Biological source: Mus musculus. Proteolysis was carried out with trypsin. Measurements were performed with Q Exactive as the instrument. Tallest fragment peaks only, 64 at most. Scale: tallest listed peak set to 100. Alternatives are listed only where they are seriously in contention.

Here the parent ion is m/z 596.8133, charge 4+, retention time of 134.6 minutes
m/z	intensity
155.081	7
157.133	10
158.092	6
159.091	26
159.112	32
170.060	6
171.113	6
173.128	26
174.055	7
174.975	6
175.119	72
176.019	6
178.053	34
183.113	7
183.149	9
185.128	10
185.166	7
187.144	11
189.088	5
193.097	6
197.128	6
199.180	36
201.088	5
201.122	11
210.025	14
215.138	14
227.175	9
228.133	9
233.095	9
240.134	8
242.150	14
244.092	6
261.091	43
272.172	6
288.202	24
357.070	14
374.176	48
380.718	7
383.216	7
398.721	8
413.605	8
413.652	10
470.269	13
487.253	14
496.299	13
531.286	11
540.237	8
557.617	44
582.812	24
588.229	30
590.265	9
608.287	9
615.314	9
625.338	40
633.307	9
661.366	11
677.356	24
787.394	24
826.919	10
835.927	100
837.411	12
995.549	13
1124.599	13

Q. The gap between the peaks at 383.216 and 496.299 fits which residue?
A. The match is leucine or isoleucine (L/I): gap 113.083, residue mass 113.084.

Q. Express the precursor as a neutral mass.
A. Take the m/z, subtract 1.00728, multiply what remains by 4, and you get 2383.224 Da.

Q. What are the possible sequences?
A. MEIIQVPGYTQEEKIEIAHR (99%)

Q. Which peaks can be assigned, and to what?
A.
internal PG	155.08
internal IA-CO	157.13
y1-NH3+	158.09
y1+	175.12
internal IA	185.13
internal VP	197.13
internal II-CO	199.18
internal II	227.18
internal QV	228.13
a2+	233.10
internal IQ	242.15
b2+	261.09
b3+	374.18
y3+	383.22
b4+	487.25
y4+	496.30
y14+++	557.62
b5+	615.31
y5+	625.34
y11++	677.36
y13++	787.39
y14-H2O++	826.92
y14++	835.93
y8+	995.55
y9+	1124.60

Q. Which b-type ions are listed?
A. b2, b3, b4 and b5.

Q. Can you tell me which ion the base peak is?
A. The signal at m/z 835.927 is annotated y14++: the last 14 residues (PGYTQEEKIEIAHR), charge 2+.